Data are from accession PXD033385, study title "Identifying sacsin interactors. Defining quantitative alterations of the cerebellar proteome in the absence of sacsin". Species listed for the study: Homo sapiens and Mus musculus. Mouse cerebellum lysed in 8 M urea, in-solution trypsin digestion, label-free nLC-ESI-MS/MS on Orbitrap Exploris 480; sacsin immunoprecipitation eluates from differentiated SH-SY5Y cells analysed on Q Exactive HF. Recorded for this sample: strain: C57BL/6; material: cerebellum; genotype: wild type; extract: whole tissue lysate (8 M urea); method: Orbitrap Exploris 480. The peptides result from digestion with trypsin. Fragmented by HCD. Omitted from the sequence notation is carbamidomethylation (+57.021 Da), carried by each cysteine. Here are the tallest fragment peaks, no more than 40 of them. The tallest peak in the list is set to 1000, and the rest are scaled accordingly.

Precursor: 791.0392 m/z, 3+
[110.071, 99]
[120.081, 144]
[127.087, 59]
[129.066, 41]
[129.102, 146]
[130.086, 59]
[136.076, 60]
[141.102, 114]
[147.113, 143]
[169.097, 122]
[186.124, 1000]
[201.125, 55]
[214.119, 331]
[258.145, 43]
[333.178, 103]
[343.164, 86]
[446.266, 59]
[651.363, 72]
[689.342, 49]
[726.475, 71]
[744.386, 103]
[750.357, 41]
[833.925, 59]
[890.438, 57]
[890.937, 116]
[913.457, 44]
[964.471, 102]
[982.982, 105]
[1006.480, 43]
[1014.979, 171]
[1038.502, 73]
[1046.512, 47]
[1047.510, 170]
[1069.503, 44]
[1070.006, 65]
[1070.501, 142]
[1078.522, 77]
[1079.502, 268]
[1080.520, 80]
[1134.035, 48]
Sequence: NVETM[+31.9898]NYADIERTINELGEK [0.40]
Precursor neutral mass: 2370.096 Da
Peak identities:
147.113  y(1)
333.178  y(3)
446.266  y(4)
689.342  y(6)
651.363  y(11)^2+
744.386  y(13)^2+
964.471  y(16)^2+
1014.979  y(17)^2+
1079.502  y(18)^2+
214.119  b(2)
343.164  b(3)
129.102  y(1)-H2O
130.086  y(1)-NH3
258.145  y(2)-H2O
1006.480  y(17)-NH3^2+
1070.501  y(18)-H2O^2+
186.124  a(2)
136.076  immonium Y